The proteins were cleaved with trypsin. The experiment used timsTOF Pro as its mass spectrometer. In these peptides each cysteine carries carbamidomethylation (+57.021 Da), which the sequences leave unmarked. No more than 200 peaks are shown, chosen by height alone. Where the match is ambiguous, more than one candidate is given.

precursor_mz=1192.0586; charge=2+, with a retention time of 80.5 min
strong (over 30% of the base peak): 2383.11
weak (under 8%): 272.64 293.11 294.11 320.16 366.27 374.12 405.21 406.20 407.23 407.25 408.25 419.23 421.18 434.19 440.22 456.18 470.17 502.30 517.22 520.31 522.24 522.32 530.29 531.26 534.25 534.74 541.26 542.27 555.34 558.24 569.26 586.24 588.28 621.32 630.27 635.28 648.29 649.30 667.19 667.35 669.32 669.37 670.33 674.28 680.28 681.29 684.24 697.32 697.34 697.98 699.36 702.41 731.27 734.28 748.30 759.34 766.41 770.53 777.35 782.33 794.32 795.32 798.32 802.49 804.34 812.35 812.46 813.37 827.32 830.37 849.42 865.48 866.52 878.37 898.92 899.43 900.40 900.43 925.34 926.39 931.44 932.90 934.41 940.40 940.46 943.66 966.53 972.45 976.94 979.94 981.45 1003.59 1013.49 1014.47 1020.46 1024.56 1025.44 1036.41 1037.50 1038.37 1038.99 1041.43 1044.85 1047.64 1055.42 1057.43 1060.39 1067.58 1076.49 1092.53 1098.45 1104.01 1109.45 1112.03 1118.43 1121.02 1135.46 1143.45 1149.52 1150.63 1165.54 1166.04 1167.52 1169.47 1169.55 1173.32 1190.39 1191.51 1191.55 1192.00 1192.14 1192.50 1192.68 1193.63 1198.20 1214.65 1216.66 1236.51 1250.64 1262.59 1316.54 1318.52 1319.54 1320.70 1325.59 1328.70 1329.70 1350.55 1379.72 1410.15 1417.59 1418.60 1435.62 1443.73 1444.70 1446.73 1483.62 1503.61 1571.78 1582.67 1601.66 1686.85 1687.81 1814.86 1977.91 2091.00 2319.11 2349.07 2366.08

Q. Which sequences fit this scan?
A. YELYQDQDNFTTVVM[+15.9949]LPYK
Probability correct: 99%

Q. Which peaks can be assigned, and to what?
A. 293.11 = b2, 405.21 = internal LYQ, 406.20 = b3, 407.23 = y3, 502.30 = y4-H2O, 520.31 = y4, 541.26 = a4, 542.27 = a4 13C, 569.26 = b4, 667.35 = y5, 669.32 = a5, 680.28 = b5-NH3, 681.29 = b5-NH3 13C, 697.32 = b5, 702.41 = y6-CH4SO, 766.41 = y6, 794.32 = b6-H2O, 795.32 = b6-NH3, 812.35 = b6, 865.48 = y7, 898.92 = y15-H2O++, 940.40 = b7, 966.53 = y8, 1037.50 = y17-NH3++, 1055.42 = b8, 1067.58 = y9, 1169.47 = b9, 1214.65 = y10, 1316.54 = b10, 1328.70 = y11, 1379.72 = y12-CH4SO, 1417.59 = b11, 1418.60 = b11 13C, 1443.73 = y12, 1571.78 = y13, 1814.86 = y15, 1977.91 = y16, 2091.00 = y17, 2383.11 = prec